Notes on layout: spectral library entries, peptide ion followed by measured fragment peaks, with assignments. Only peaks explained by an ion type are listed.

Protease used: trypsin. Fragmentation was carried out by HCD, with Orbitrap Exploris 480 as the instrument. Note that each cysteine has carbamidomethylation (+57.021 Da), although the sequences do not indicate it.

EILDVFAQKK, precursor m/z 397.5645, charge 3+
120.081 [999] "imm. F"
129.102 [120] "y1-H2O"
130.086 [56] "y1-NH3"
147.112 [107] "y1"
215.139 [71] "a2"
311.186 [27] "y5(2+)"
360.724 [47] "y6(2+)"
418.238 [102] "y7(2+)"
474.308 [53] "y4"
621.372 [141] "y5"
720.439 [44] "y6"
835.466 [51] "y7"
Confidence: high

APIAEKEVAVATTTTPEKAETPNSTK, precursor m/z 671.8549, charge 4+
129.102 [328] "y1-H2O"
141.102 [346] "a2"
143.118 [165] "VA-CO internal"
147.113 [116] "y1"
169.097 [396] "b2"
171.113 [157] "VA internal"
175.106 [76] "TT-CO internal"
185.092 [100] "TT-H2O internal"
203.102 [87] "TT internal"
282.181 [144] "b3"
355.197 [93] "PEK internal"
419.737 [133] "b8(2+)"
455.259 [249] "b9(2+)"
458.222 [83] "AEKE internal"
482.263 [122] "b5"
504.789 [122] "b10(2+)"
546.289 [209] "y5"
601.306 [538] "y11(2+)"
647.336 [138] "y6"
651.831 [249] "y12(2+)"
667.602 [88] "precursor-NH3(4+)"
702.354 [318] "y13(2+)"
739.398 [132] "b7"
752.878 [485] "y14(2+)"
776.380 [114] "y7"
794.397 [88] "y15-H2O(2+)"
801.750 [168] "y23(3+)"
803.402 [921] "y15(2+)"
829.915 [181] "y16-H2O(2+)"
838.474 [217] "b8"
838.920 [999] "y16(2+)"
847.415 [200] "y8"
879.451 [81] "y17-H2O(2+)"
888.455 [292] "y17(2+)"
909.504 [556] "b9"
923.974 [178] "y18(2+)"
975.511 [87] "y9"
1008.571 [195] "b10"
1079.615 [84] "b11"
1201.607 [393] "y11"
Confidence: high